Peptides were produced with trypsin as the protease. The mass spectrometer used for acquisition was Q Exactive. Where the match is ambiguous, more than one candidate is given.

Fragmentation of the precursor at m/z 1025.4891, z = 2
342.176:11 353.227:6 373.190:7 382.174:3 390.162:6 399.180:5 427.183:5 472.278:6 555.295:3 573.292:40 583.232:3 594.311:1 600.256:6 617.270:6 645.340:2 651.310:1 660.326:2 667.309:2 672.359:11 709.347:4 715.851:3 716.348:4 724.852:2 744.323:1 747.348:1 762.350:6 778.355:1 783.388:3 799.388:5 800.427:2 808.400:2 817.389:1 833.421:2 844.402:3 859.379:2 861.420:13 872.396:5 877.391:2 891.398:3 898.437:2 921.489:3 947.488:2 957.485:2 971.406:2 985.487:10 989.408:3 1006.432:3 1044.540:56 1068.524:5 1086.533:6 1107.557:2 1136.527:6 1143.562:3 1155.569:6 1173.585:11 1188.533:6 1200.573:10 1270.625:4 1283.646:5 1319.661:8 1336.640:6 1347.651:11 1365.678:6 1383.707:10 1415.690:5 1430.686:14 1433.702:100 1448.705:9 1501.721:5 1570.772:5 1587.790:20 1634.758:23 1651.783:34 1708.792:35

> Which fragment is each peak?
b3	342.176
int. PFQ	373.190
b4-NH3	382.174
int. VPDD	427.183
y5	573.292
b5	617.270
y6	672.359
int. PYEPFQ	762.350
y7-NH3	783.388
y13-H2O(2+)	817.389
b7-H2O	859.379
b7	877.391
y8	947.488
b8-NH3	989.408
b8	1006.432
y9	1044.540
y10-H2O	1155.569
y10	1173.585
y11	1336.640
y12-H2O	1415.690
y12	1433.702
y13-NH3	1634.758
y13	1651.783
y14	1708.792

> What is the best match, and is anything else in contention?
NNLGW(diox)PYEPFQVPDDVK
ID confidence: probable, 90%

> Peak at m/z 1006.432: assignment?
The peak at m/z 1006.432 is the ion b8, which here means the first 8 residues (NNLGWPYE), charge 1+.

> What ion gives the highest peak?
You are looking at y12 at m/z 1433.702, which corresponds to the last 12 residues (PYEPFQVPDDVK), charge 1+.

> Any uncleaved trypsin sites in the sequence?
No missed sites.